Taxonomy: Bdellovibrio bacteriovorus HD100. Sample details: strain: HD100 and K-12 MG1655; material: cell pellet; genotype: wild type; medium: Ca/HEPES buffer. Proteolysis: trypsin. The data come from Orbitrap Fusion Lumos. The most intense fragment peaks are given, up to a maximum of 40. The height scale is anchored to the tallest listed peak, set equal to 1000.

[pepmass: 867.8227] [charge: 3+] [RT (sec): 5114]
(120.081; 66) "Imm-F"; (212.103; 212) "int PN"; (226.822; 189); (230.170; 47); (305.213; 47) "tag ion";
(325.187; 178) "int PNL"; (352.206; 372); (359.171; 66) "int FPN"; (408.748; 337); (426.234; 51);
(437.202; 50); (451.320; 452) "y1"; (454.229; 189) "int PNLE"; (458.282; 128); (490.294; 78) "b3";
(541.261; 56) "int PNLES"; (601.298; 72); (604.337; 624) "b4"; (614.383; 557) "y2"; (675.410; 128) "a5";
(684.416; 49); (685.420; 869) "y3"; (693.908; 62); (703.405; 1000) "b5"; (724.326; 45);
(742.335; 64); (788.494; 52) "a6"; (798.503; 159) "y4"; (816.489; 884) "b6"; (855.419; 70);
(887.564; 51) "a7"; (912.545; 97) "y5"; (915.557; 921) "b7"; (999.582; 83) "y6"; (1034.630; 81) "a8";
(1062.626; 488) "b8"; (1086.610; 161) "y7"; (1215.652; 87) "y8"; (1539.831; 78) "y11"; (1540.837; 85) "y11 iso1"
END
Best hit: [TMTpro]-GGANVLVFPNLESSNIAYK[TMTpro]
Conf.: 0.99
Theoretical neutral mass: 2600.4459 Da
Precursor mass error: +0.1 ppm
Intensity explained: 83%
Cleavages seen: 14 of 18
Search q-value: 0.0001
Species: Bdellovibrio bacteriovorus